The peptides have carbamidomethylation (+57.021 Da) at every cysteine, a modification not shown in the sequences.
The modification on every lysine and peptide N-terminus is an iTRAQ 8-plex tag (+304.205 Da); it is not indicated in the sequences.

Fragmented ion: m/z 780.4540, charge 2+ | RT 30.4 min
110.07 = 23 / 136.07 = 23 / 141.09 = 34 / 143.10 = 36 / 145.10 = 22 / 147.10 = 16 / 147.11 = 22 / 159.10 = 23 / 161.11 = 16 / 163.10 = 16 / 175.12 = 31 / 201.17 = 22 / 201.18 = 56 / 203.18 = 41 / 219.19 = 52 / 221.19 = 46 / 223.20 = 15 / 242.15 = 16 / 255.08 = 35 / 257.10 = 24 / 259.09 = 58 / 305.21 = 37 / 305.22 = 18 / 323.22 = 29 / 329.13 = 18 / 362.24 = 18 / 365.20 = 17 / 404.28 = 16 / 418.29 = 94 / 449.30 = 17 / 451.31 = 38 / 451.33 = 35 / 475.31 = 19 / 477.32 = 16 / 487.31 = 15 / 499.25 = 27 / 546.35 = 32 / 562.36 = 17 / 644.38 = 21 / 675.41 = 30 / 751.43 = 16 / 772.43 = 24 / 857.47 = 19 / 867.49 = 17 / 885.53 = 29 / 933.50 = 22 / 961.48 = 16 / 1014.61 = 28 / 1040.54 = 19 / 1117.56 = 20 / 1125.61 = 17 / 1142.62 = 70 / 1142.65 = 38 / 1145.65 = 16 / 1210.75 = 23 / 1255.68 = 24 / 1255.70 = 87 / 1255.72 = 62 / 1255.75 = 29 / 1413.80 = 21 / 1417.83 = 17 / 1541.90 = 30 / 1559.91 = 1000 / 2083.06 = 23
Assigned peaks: y1 = 175.12, b1 = 418.29, b2 = 546.35, y5 = 644.38, b3 = 675.41, y6 = 772.43, y7-18 = 867.49, y7 = 885.53, y9-17 = 1125.61, y9 = 1142.62, p = 1559.91
Proposed sequence: IQELQVELQR, 0.90
PTMs: only the fixed ones
Calculated monoisotopic mass: 1558.8986 Da
Intensity explained: 48%
Bond coverage: 6 of 9
Observed mass: 1558.893 Da

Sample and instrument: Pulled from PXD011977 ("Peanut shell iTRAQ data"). The biological source of the sample is Arachis hypogaea. Sample conditions: run type: fraction series; material: shell; extract: high-pH reversed-phase peptide fraction; itraq channels: mixed treatment conditions. Digest: trypsin. Measurements were performed with TripleTOF 5600 as the instrument.